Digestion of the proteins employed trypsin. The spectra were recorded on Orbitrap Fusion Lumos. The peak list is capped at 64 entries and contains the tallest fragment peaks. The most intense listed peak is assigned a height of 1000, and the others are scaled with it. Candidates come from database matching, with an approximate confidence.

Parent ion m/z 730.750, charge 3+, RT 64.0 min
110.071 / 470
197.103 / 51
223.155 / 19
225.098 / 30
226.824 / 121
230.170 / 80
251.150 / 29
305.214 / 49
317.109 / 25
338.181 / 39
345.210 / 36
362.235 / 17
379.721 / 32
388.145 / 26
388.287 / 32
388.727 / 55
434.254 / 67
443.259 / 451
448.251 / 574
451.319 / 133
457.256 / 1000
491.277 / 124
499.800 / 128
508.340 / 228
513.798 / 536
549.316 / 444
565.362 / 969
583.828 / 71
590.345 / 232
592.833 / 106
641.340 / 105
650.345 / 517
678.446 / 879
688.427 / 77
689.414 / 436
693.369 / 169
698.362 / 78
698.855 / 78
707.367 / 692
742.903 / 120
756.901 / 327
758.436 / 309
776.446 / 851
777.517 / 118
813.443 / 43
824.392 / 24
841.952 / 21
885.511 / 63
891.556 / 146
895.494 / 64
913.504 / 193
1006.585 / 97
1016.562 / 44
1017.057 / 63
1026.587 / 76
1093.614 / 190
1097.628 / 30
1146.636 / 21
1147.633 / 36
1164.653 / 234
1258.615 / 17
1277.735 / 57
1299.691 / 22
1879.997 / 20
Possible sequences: {"[TMTpro]-GEVVSHIASDNVLGGK[TMTpro]": "99%"}
PTMs: a TMTpro tag on the N-terminus and a TMTpro tag on K16; Theoretical neutral mass: 2189.2301 Da; Matched intensity: 89%; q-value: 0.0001; Order not shown by the fragments: none
Ion assignments: 110.071 imm. H, 197.103 internal SH-CO, 223.155 internal HI-CO, 225.098 internal SH, 251.150 internal HI, 305.214 tag ion, 317.109 internal SDN, 338.181 internal SHI, 362.235 b_1, 388.145 internal ASDN, 448.251 b_6-H2O²⁺, 451.319 y_1, 457.256 b_6²⁺, 491.277 b_2, 508.340 y_2, 513.798 b_7²⁺, 549.316 b_8²⁺, 565.362 y_3, 583.828 b_9-H2O²⁺, 590.345 b_3, 592.833 b_9²⁺, 641.340 b_10-H2O²⁺, 650.345 b_10²⁺, 678.446 y_4, 689.414 b_4, 698.362 b_11-H2O²⁺, 698.855 b_11-NH3²⁺, 707.367 b_11²⁺, 742.903 y_12-NH3²⁺, 756.901 b_12²⁺, 758.436 b_5-H2O, 776.446 b_5, 777.517 y_5, 813.443 b_13²⁺, 841.952 b_14²⁺, 885.511 a_6, 891.556 y_6, 895.494 b_6-H2O, 913.504 b_6, 1006.585 y_7, 1026.587 b_7, 1093.614 y_8, 1097.628 b_8, 1146.636 y_9-H2O, 1147.633 y_9-NH3, 1164.653 y_9, 1277.735 y_10, 1299.691 b_10